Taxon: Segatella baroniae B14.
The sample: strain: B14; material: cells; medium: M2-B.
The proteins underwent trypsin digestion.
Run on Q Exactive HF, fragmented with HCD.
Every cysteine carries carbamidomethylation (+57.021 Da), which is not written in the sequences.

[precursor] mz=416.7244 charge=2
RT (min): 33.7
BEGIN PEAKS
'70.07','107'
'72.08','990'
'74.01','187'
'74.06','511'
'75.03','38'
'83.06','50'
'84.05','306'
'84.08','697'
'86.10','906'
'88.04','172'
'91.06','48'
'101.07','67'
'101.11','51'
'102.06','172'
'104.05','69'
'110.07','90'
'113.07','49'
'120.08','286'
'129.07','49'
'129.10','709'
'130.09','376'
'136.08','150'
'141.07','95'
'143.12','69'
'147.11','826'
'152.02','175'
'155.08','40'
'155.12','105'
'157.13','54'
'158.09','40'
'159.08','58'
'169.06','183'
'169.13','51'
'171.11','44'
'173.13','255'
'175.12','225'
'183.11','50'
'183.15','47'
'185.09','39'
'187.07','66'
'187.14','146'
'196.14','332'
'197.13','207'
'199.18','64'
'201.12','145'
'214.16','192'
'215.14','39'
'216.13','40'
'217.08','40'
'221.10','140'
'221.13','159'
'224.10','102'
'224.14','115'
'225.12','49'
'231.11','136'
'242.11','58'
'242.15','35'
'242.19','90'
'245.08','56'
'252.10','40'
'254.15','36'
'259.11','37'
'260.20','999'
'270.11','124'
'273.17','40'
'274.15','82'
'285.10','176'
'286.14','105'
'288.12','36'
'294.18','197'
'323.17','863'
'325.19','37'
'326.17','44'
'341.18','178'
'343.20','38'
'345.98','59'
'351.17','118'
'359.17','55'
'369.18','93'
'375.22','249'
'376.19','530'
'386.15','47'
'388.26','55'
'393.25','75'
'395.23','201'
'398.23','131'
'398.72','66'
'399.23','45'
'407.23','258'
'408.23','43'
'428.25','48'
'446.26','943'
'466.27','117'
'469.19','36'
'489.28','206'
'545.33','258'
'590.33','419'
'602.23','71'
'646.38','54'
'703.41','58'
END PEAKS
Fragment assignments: {"y1 +K": 147.11, "y2 +L": 260.20, "y3 +D": 375.22, "y4 +A": 446.26, "y5 +V": 545.33, "y5²⁺": 273.17, "y6 +T": 646.38, "y7 +G": 703.41, "b2 +EG": 187.07, "b3 +T": 288.12, "y1-H2O": 129.10, "y1-NH3": 130.09, "y2-H2O": 242.19, "y4-H2O": 428.25, "y7-H2O²⁺": 343.20, "b2-H2O": 169.06, "b3-H2O": 270.11, "b4-H2O": 369.18, "a1": 102.06, "a2": 159.08, "internal VAD": 286.14, "imm V": 72.08, "imm T": 74.06, "imm E-H2O": 84.05, "imm K-NH3": 84.08, "imm L/I": 86.10, "imm D": 88.04, "imm K": 101.11}
Candidate: EGTVADLK (0.99)
Precursor error: +0.5 ppm | Explained intensity: 51% | Backbone bonds with an ion: 7 of 7 | Protein: Beta-galactosidase (PBR_1723, D8DW02) | Species: Segatella baroniae | Order not shown by the fragments: none